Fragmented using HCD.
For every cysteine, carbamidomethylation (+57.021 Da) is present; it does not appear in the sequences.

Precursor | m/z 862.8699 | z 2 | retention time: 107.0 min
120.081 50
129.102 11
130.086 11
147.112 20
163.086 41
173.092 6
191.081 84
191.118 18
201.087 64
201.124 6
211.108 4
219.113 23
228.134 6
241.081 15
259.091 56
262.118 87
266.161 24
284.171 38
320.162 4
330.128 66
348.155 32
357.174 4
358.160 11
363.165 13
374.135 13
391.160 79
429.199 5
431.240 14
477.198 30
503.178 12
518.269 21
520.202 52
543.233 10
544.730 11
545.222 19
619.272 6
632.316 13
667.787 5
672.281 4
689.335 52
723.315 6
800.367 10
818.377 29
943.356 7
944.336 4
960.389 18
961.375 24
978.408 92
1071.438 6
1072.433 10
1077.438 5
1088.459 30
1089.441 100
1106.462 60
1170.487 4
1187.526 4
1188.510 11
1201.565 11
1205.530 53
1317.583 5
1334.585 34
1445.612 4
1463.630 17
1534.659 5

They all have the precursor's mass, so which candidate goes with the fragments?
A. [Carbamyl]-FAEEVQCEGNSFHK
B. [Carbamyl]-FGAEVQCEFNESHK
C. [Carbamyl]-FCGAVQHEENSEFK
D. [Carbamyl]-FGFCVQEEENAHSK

A fits best. Series b and y, matched ions: 19 for A, 4 for B, 4 for C and 3 for D.

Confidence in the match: 99%
Peak assignments:
1089.441	y9-NH3
978.408	y8
262.118	b2
191.081	b1
391.160	b3
330.128	internal AEE
201.087	internal AE
1106.462	y9
259.091	internal EE
1205.530	y10
520.202	b4
689.335	y6
120.081	imm F
163.086	a1
284.171	y2
1334.585	y11
1088.459	y9-H2O
818.377	y7
266.161	y2-H2O
961.375	y8-NH3
518.269	y4
147.112	y1
545.222	y9-NH3^2+
960.389	y8-H2O
1463.630	y12
241.081	internal EE-H2O
431.240	y3
632.316	y5
363.165	a3
1188.510	y10-NH3
544.730	y9-H2O^2+
130.086	y1-NH3
358.160	internal EEV
129.102	y1-H2O
800.367	y7-H2O
228.134	internal VQ
173.092	internal AE-CO
619.272	b5
723.315	y12-H2O^2+
667.787	y11^2+
1534.659	y13
429.199	internal AEEV
1445.612	y12-H2O
1187.526	y10-H2O
357.174	internal EVQ